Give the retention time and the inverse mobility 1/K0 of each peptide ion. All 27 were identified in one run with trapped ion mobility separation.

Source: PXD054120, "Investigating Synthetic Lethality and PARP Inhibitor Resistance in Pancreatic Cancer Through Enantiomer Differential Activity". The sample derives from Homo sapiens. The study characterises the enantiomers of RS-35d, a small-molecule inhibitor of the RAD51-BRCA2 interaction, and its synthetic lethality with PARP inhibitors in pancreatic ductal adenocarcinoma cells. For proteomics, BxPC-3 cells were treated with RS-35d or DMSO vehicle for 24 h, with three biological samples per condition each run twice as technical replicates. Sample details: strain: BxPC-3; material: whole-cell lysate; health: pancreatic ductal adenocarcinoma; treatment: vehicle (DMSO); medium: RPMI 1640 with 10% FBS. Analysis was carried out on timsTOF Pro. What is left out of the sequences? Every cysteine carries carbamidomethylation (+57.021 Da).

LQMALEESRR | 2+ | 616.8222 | 19.3 min | 0.912
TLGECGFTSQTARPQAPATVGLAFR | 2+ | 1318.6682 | 35.9 min | 1.330
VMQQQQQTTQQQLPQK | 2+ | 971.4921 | 16.6 min | 1.090
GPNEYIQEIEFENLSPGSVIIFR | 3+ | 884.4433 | 55.4 min | 0.950
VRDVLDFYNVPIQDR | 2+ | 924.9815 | 39.1 min | 1.081
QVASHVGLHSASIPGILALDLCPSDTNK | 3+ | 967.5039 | 41.7 min | 1.028
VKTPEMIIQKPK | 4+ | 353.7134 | 19.6 min | 0.707
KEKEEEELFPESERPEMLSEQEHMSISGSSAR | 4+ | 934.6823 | 30.5 min | 1.048
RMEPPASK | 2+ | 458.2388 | 10.6 min | 0.784
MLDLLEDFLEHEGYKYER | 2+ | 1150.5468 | 51.2 min | 1.271
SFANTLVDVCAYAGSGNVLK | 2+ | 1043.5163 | 44.5 min | 1.173
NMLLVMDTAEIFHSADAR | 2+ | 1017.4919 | 47.7 min | 1.245
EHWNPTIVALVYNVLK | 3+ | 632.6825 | 55.9 min | 0.900
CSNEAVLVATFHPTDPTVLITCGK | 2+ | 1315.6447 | 44.0 min | 1.359
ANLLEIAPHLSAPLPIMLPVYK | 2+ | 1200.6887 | 56.4 min | 1.359
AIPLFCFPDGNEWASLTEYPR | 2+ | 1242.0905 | 57.5 min | 1.270
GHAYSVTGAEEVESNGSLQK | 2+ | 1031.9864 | 22.3 min | 1.120
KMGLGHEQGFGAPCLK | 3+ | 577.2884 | 23.8 min | 0.806
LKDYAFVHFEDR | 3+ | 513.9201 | 28.2 min | 0.820
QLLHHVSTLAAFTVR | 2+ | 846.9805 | 30.7 min | 1.091
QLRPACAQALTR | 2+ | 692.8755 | 17.8 min | 0.961
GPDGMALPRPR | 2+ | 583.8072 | 21.1 min | 0.906
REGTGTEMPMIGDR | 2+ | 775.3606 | 23.4 min | 0.971
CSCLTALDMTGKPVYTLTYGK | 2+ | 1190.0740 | 39.0 min | 1.252
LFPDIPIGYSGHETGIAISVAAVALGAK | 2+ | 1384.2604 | 55.1 min | 1.390
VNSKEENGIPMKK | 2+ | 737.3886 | 12.0 min | 0.984
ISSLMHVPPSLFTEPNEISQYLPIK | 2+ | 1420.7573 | 53.8 min | 1.364